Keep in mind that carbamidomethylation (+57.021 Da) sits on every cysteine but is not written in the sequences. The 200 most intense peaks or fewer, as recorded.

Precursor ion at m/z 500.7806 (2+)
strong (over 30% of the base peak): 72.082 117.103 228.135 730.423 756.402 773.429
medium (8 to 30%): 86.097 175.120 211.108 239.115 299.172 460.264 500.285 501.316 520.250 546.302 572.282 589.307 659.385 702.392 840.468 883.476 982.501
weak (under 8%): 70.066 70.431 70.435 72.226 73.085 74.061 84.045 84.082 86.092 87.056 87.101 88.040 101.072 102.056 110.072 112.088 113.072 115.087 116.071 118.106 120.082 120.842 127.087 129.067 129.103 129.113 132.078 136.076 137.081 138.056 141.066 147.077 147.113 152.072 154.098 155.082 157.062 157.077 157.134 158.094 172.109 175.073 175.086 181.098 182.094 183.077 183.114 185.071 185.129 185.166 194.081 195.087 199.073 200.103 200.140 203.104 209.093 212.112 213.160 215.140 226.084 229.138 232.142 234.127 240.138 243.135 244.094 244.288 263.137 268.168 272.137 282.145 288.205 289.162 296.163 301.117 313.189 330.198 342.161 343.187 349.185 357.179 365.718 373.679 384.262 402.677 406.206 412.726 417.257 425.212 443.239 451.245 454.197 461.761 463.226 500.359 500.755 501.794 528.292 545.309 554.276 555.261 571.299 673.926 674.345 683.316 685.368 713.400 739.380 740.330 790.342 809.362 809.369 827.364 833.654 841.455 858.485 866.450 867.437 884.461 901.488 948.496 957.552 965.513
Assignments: y1 (175.12); y2 (288.21); y5 (546.30); y6 (659.39); y6²⁺ (330.20); y7 (773.43); y8 (901.49); y8²⁺ (451.25); b2 (228.14); y1-NH3 (158.09); y5-H2O (528.29); y7-NH3 (756.40); y8-H2O (883.48); y8-NH3 (884.46); b2-NH3 (211.11); a2 (200.14); V immonium (72.08); Q-NH3 immonium (84.05); L/I immonium (86.10); N immonium (87.06); Q immonium (101.07); R-NH3 immonium (112.09); R immonium (129.11); V immonium M+1 (73.09); L/I immonium M+1 (87.10); b2-NH3 M+1 (212.11); b2 M+1 (229.14)
Interpretation: VQNLSGNLR
Estimated confidence: 90%
Mods: none; Monoisotopic mass: 999.5461 Da; Share of listed intensity explained: 45%; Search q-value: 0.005; Measured neutral mass: 999.547 Da; Residues the ladder does not order: S5-N7

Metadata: The origin of the sample is Enterobacter cloacae. The sample: strain: ATCC 23355; material: cell lysate; extract: streptavidin enrichment of click-labelled proteins. The proteins had been digested by trypsin. The measurements were made on Q Exactive Plus. These are deconvoluted peaks, so an ion of higher charge, the precursor included, can appear at its 1+ m/z.